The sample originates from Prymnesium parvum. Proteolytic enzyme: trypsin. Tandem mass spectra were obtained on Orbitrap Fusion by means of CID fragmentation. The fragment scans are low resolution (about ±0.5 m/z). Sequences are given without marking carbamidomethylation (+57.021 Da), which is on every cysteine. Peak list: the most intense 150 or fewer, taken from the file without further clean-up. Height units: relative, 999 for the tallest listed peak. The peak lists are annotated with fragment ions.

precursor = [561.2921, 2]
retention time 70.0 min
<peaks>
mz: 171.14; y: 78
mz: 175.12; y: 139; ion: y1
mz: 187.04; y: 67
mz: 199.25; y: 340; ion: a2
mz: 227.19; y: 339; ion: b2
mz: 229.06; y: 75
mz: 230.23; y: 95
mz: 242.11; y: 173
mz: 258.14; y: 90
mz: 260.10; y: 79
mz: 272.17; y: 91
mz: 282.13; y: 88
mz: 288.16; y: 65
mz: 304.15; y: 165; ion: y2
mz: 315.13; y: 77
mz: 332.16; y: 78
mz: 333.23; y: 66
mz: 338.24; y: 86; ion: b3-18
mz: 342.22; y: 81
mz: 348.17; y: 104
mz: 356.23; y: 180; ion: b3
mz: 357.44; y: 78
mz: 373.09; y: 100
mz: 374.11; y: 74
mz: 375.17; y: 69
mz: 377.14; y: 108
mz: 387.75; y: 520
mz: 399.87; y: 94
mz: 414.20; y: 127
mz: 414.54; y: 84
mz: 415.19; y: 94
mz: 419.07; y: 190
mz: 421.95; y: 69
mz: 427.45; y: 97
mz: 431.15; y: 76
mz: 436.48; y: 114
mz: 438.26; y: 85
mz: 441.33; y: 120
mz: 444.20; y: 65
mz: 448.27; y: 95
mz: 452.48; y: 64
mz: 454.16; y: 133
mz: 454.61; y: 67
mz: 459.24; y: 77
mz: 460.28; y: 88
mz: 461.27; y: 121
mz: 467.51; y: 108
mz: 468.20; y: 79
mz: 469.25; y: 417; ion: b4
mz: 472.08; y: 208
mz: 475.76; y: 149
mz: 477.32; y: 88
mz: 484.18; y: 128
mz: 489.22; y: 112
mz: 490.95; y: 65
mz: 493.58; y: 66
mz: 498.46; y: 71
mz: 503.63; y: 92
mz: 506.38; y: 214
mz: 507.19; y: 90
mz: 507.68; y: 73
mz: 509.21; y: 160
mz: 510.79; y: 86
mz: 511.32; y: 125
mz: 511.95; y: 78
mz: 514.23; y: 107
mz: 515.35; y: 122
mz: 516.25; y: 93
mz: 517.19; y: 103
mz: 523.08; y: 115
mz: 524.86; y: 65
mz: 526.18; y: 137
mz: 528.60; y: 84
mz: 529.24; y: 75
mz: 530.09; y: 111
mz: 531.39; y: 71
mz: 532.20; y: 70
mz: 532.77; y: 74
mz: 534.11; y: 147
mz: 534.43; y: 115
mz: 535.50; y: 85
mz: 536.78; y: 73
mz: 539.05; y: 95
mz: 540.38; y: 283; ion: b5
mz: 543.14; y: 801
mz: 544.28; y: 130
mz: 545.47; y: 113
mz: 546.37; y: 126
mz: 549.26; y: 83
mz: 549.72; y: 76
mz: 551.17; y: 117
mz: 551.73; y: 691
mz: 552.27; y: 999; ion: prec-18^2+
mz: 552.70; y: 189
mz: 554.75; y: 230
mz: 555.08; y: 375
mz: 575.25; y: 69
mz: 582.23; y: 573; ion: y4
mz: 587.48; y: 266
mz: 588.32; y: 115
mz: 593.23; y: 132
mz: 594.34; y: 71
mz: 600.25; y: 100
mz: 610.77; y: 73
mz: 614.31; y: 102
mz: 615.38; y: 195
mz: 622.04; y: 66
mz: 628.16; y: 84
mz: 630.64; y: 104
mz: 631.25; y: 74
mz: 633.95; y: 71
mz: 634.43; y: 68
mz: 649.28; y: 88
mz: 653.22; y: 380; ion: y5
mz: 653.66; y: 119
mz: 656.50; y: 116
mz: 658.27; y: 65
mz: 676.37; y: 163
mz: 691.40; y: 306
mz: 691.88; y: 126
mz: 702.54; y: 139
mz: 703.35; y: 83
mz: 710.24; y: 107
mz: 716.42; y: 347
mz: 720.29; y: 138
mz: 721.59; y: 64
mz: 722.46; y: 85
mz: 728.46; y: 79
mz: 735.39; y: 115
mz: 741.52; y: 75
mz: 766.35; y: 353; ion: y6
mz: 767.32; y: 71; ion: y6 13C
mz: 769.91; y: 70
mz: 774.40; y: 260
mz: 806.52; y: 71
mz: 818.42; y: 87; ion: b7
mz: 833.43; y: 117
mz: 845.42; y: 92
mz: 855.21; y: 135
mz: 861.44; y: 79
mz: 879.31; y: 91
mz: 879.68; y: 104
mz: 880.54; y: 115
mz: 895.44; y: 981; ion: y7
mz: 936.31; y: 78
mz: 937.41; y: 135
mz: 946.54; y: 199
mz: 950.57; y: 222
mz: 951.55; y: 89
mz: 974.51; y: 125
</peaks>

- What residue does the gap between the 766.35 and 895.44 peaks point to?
  Here the gap is 129.09, a match for glutamate (E) with its residue mass of 129.04.

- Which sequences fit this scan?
  LIEIAYDER
Estimated confidence: secure, 99%

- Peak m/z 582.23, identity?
  m/z 582.23 is y4: the last 4 residues (YDER), charge 1+.

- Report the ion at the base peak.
  Peak m/z 552.27 -> prec-18^2+: the whole peptide after loss of water.

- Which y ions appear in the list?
  y1, y2, y4, y5, y6 and y7.